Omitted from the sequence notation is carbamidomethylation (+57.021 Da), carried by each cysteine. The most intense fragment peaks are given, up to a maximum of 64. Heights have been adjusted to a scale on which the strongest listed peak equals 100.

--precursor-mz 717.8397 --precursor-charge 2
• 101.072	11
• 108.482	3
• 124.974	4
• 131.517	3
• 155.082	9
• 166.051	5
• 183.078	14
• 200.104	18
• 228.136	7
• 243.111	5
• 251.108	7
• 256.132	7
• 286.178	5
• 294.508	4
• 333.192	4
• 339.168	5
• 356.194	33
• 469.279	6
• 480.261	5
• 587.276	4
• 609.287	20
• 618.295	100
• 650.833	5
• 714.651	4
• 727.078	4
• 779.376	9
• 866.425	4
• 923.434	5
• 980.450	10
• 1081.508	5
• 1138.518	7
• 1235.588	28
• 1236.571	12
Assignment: AQPGTGGSGGGGAFGTR (prob. 99%)
Precursor mass error: +0.1 ppm; Share of listed intensity explained: 70%; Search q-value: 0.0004
Identified fragments:
• 101.072	11 (immonium Q)
• 108.482	3 (?)
• 124.974	4 (?)
• 131.517	3 (?)
• 155.082	9 (internal PG)
• 166.051	5 (?)
• 183.078	14 (b_2-NH3)
• 200.104	18 (b_2)
• 228.136	7 (?)
• 243.111	5 (internal GGGA)
• 251.108	7 (?)
• 256.132	7 (internal PGT)
• 286.178	5 (?)
• 294.508	4 (?)
• 333.192	4 (y_3)
• 339.168	5 (?)
• 356.194	33 (?)
• 469.279	6 (?)
• 480.261	5 (y_4)
• 587.276	4 (?)
• 609.287	20 (y_15-H2O++)
• 618.295	100 (y_15++)
• 650.833	5 (?)
• 714.651	4 (?)
• 727.078	4 (?)
• 779.376	9 (y_9)
• 866.425	4 (y_10)
• 923.434	5 (y_11)
• 980.450	10 (y_12)
• 1081.508	5 (y_13)
• 1138.518	7 (y_14)
• 1235.588	28 (y_15)
• 1236.571	12 (?)

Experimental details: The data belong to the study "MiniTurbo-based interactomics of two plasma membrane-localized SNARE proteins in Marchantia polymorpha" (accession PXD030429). Source species: Marchantia polymorpha. Protein cleavage by trypsin. Instrument and fragmentation method: Q Exactive, HCD.